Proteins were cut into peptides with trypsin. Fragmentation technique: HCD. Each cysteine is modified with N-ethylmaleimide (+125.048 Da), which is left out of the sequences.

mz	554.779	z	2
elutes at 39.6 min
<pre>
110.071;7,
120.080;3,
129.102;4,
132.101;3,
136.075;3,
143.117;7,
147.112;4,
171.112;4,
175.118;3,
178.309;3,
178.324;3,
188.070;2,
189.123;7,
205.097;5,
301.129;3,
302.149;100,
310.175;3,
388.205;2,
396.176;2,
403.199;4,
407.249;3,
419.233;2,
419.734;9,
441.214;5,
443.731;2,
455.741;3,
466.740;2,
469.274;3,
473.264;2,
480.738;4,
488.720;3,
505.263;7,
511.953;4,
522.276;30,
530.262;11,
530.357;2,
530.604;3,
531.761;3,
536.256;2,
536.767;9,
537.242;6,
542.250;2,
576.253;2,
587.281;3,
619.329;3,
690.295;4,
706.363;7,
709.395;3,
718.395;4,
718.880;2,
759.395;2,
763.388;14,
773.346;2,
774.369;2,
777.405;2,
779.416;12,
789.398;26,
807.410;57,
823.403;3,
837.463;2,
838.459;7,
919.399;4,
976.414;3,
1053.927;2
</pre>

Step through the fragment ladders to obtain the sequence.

A precursor at m/z 554.779 with charge 2+ means a neutral mass of 1107.543 Da.

y ladder, read from the C-terminal end, beginning with water plus a proton (19.018):
y1 205.097: +186.079 = W
y2 302.149: +97.052 = P
y3 403.199: +101.050 = T
y5 587.281: +184.082 = perhaps P + S (order unknown)
Final y -> MH+: 521.27 = a gap of unknown composition

We read the b series from the N-terminus, starting from a proton (1.007):
b 407.249: +406.242 = a gap of unknown composition
b 522.276: +115.027 = D
b 619.329: +97.053 = P
b 706.363: +87.034 = S
b 807.410: +101.047 = T
Gap between the last b ion and the whole peptide (MH+, less water): 283.13 = perhaps P + W (order unknown)

Result: {406.242}DPSTPW, incomplete where a mass is shown.

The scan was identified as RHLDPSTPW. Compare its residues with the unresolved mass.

RHL accounts for the 406.242 gap (calc. 406.244).
Calculated mass 1107.546 Da; observed 1107.543 Da.

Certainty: firm, 99%
Ion assignments: 302.15 y2 | 807.41 b7 | 522.28 b4 | 789.40 b7-18 | 779.42 a7 | 706.36 b6 | 110.07 immonium H | 205.10 y1 | 403.20 y3 | 587.28 y5 | 407.25 b3 | 619.33 b5 | 443.73 b8-18^2